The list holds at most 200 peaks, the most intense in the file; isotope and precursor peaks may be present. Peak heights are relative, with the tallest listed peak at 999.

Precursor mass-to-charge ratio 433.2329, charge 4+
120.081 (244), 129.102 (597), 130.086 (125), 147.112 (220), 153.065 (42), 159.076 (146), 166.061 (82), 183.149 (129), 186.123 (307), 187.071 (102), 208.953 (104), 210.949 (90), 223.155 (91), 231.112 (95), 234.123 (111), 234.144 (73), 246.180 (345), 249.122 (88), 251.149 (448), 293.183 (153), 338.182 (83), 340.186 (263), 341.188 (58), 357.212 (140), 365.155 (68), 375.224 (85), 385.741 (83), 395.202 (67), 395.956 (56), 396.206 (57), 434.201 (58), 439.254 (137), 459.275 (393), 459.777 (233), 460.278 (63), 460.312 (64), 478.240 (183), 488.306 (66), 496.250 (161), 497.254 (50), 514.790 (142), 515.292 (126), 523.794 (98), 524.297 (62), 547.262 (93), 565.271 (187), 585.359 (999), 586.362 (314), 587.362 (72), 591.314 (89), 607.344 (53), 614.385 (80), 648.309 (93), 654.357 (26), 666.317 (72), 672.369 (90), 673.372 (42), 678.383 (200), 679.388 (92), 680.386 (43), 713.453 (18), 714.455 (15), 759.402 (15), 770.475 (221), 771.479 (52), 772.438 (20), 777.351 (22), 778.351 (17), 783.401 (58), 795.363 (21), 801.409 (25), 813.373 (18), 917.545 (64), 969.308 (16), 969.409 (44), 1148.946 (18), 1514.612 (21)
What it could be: {"LHSGTSTEFGKPIEVK": "high"}
Modifications: none
Molecular formula: C77H124N20O25
Calculated monoisotopic mass: 1728.9046 Da
Mass error: -1.2 ppm
Share of listed intensity explained: 76%
Bond coverage: 13 of 15
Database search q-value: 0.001
Organism: Spironucleus salmonicida
Measured neutral mass: 1728.902 Da
Residues the ladder does not order: L1-H2, S6-T7
Ions assigned: y1 +K (147.112), y2 +V (246.180), y3 +E (375.224), y4 +I (488.306), y5 +P (585.359), y5^2+ (293.183), y6 +K (713.453), y7 +G (770.475), y7^2+ (385.741), y8 +F (917.545), y8^2+ (459.275), y9^2+ +E (523.794), b2 +LH (251.149), b3 +S (338.182), b4 +G (395.202), b5 +T (496.250), b8 +STE (813.373), y1-18 (129.102), y1-17 (130.086), y3-18 (357.212), y9-18^2+ (514.790), b5-18 (478.240), b6-18 (565.271), b7-18 (666.317), b8-18 (795.363), b15-18^2+ (783.401), a2 (223.155), int GT (159.076), int GK (186.123), int PIE (340.186), int PIEV (439.254), immonium F (120.081), int PIE isotope (341.188), y8^2+ isotope (459.777), y8^2+ 2nd isotope (460.278), b5 isotope (497.254), y9-18^2+ isotope (515.292), y9^2+ isotope (524.297), y5 isotope (586.362), y5 2nd isotope (587.362), y6 isotope (714.455), y7 isotope (771.479)

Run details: Derived from Spironucleus salmonicida. Native anti-HA co-immunoprecipitation from wild-type and HA-CHC transgenic S. salmonicida trophozoites without cross-linking; SDS-PAGE, Instant blue staining, in-gel trypsin digestion; label-free LC-MS/MS on Orbitrap Fusion Lumos; Scaffold spectral-count filtering. The digestion used trypsin. Instrument used: Orbitrap Fusion Lumos.